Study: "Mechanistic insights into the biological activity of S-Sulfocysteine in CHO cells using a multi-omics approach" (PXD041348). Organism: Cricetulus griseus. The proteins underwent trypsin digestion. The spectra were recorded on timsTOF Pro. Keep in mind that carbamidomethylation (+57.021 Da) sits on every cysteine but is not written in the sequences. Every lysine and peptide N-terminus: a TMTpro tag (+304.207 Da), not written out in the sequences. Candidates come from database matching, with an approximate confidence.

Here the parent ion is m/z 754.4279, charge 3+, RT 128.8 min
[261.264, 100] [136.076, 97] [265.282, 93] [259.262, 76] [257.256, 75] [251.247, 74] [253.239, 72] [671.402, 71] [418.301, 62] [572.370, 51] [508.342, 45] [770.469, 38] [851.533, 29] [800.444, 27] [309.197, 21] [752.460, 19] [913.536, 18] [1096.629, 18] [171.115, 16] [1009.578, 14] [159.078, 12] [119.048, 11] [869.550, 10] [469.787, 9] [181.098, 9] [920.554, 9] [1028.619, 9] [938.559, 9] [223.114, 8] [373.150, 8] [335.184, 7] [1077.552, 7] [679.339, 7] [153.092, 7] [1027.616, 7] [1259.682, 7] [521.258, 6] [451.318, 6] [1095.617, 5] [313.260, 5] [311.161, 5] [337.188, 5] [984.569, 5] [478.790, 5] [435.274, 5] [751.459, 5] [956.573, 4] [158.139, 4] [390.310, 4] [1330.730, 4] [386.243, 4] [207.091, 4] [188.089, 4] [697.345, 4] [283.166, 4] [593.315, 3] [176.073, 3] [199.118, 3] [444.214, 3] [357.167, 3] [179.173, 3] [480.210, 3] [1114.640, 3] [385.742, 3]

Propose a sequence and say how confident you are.
LPGPTVSASYALEYGK 0.99

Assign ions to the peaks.
- 136.076: immonium Y
- 159.078: internal SA
- 390.310: a1
- 418.301: b1
- 451.318: y1
- 508.342: y2
- 572.370: b3
- 671.402: y3
- 752.460: b5-H2O
- 770.469: b5
- 800.444: y4
- 851.533: b6-H2O
- 869.550: b6
- 913.536: y5
- 938.559: b7-H2O
- 956.573: b7
- 984.569: y6
- 1027.616: b8
- 1096.629: b9-H2O
- 1114.640: b9
- 1259.682: b10-H2O
- 1330.730: b11-H2O

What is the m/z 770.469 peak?
Assignment for m/z 770.469: b5, i.e. the first 5 residues (LPGPT), charge 1+.

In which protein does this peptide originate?
Adenine phosphoribosyltransferase (APRT, P47952), residues 92 to 107 (shared; other genes: 1).

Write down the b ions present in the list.
b1, b3, b5, b6, b7, b8 and b9.